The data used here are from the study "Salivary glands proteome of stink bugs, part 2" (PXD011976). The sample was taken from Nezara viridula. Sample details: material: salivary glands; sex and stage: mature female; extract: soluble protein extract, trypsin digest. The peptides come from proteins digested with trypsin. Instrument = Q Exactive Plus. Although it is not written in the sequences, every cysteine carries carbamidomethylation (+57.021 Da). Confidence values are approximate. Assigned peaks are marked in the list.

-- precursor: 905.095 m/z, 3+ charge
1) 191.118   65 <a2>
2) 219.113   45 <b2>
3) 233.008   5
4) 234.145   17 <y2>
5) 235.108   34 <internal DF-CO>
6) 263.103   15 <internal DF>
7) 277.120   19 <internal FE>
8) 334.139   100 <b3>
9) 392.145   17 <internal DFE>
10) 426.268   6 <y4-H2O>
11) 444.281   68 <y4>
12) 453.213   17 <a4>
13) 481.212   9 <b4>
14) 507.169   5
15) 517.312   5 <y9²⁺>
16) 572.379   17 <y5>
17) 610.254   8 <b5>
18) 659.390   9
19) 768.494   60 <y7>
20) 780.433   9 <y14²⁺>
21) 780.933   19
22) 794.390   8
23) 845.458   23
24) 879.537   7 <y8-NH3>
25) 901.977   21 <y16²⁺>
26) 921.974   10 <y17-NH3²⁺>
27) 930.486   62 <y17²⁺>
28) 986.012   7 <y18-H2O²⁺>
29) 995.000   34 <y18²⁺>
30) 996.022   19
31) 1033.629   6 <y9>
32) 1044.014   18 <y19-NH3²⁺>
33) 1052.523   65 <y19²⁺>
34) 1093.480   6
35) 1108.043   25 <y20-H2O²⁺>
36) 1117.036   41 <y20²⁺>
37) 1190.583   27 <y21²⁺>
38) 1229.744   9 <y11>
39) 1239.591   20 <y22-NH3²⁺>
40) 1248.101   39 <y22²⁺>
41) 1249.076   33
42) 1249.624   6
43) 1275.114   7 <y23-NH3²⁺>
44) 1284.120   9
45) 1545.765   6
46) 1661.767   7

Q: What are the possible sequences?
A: FADFEDEGNEENSPVHQPVKPISK
How sure: 0.99

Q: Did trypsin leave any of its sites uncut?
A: Zero missed sites.

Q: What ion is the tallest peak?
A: Ion: b3. m/z: 334.139. Corresponds to the first 3 residues (FAD), charge 1+.